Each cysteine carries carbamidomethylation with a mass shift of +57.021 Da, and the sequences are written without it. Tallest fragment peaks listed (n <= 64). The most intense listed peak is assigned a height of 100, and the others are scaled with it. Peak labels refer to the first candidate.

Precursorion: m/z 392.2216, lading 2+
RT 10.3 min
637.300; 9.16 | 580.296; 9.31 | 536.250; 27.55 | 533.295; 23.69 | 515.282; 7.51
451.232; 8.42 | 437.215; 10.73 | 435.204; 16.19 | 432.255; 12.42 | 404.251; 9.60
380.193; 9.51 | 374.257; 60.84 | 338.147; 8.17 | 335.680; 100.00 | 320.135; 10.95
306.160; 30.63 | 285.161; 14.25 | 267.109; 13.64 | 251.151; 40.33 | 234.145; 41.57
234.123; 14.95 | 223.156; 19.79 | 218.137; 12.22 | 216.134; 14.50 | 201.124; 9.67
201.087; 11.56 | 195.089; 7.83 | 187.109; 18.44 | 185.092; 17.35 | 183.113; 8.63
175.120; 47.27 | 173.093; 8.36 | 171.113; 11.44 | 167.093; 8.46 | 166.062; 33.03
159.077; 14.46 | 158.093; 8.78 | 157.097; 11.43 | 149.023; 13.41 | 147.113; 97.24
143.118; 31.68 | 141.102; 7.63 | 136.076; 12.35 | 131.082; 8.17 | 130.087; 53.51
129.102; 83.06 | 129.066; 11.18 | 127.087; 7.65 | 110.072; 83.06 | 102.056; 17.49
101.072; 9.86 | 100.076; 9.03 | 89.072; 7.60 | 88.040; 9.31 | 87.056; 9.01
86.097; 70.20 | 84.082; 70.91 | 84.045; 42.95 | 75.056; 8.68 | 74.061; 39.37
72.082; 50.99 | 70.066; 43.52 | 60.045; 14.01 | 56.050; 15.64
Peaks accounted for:
y6 2+	335.680
y1	147.113
imm H	110.072
y1-H2O	129.102
imm K-NH3	84.082
imm L/I	86.097
y1-NH3	130.087
imm V	72.082
imm E-H2O	84.045
y2	234.145
b2	251.151
int. AV-CO	143.118
y5	533.295
a2	223.156
int. VS	187.109
imm E	102.056
y2-H2O	216.134
imm S	60.045
int. HE	267.109
int. EA	201.087
int. AV	171.113
int. HEA-H2O	320.135
int. HEAV	437.215
y4	404.251
b3	380.193
b4	451.232
int. EA-CO	173.093
int. HEA	338.147
y5-H2O	515.282
Possible peptides:
1. LHEAVSK (confidence 0.99)
Mods: none | Monoisotopic mass: 782.4287 Da | Precursor error: -0.0 ppm | Backbone bonds with an ion: 6 of 6 | Stretches of unproven order: none

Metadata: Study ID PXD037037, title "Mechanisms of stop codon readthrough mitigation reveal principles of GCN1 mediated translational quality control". Species in the dataset: Caenorhabditis elegans and Homo sapiens. enzyme=trypsin. Setup: Q Exactive HF, HCD.